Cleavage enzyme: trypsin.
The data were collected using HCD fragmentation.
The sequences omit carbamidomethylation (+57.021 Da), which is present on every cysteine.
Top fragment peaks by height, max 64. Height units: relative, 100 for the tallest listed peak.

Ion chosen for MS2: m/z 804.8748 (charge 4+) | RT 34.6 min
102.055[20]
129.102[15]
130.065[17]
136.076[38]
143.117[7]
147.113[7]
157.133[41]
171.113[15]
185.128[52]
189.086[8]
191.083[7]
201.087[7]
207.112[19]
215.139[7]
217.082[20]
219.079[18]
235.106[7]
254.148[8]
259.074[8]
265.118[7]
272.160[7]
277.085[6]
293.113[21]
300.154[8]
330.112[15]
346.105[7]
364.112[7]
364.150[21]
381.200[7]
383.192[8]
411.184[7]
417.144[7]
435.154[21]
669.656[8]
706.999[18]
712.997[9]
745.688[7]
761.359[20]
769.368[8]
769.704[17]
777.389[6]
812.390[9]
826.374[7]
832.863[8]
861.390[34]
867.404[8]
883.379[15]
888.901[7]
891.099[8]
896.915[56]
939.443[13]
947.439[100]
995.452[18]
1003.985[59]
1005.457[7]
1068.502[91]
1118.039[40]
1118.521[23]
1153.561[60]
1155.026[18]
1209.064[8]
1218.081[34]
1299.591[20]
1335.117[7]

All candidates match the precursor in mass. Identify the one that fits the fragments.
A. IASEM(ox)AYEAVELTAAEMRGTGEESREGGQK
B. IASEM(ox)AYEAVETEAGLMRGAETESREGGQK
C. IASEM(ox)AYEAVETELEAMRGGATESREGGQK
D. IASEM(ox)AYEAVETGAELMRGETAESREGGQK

A: IASEM(ox)AYEAVELTAAEMRGTGEESREGGQK.

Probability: 99%
Fragment assignments:
ion	m/z
imm E	102.055
y1-18	129.102
imm Y	136.076
int AV-28	143.117
y1	147.113
a2	157.133
int AV	171.113
b2	185.128
int SE-28	189.086
int M(ox)A-28	191.083
int EA	201.087
int AY-28	207.112
int LT	215.139
int SE	217.082
int M(ox)A	219.079
int AY	235.106
b3-18	254.148
int EM(ox)-18	259.074
int YE-28	265.118
b3	272.160
int EM(ox)	277.085
int YE	293.113
int EAV	300.154
int AYE	364.150
y7^2+	381.200
b4-18	383.192
int ASEM(ox)	435.154
y19^3+	669.656
y21^3+	745.688
y14^2+	761.359
y22^3+	769.368
y22^3+ isotope	769.704
y23^3+	812.390
y16^2+	861.390
y17^2+	896.915
y26^3+	939.443
y18^2+	947.439
y19-17^2+	995.452
y19^2+	1003.985
y20^2+	1068.502
y21^2+	1118.039
y22^2+	1153.561
b22-18^2+	1155.026
y23-18^2+	1209.064
y23^2+	1218.081
y24^2+	1299.591
y25^2+	1335.117